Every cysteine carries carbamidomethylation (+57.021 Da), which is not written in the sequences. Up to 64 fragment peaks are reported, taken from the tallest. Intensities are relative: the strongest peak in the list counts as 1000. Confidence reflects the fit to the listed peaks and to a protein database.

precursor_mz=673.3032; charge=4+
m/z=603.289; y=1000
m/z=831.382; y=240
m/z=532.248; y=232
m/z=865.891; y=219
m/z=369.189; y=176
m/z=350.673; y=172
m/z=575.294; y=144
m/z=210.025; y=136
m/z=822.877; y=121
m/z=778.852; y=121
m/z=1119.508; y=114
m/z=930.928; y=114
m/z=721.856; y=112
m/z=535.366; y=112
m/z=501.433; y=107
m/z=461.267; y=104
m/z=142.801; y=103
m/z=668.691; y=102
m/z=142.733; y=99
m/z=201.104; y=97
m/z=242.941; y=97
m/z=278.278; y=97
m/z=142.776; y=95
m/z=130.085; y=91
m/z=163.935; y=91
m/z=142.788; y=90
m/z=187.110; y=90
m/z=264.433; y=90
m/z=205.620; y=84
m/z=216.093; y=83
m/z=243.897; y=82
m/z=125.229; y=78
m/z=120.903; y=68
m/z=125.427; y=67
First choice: RPDYAPMESSDEEDEEFQFIKK
Confidence in the match: 0.90
Formula: C117H172N28O43S
Monoisotopic mass: 2689.1854 Da
Precursor mass error: -0.6 ppm
Explained intensity: 54%
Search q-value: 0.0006
Protein: Microfibrillar-associated protein 1 (MFAP1, P55081)
Position in protein: 44-65
Protein's organism: Homo sapiens
Neutral mass: 2689.184 Da
Residues the ladder does not order: R1-D3, D11-Q18, F19-K22
Ion assignments:
* 130.085 = y1-NH3
* 350.673 = b6²⁺
* 369.189 = b3
* 461.267 = y7-H2O²⁺
* 532.248 = b4
* 535.366 = y4
* 575.294 = a5
* 603.289 = b5
* 778.852 = y12²⁺
* 831.382 = b7
* 865.891 = y14²⁺

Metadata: Organism(s): Homo sapiens. The sample: strain: HEK293T; material: cells; extract: FLAG pull-down of PP7-tagged RNA. The enzyme used for digestion was trypsin. Fragment spectra were generated by HCD and measured on Orbitrap Fusion.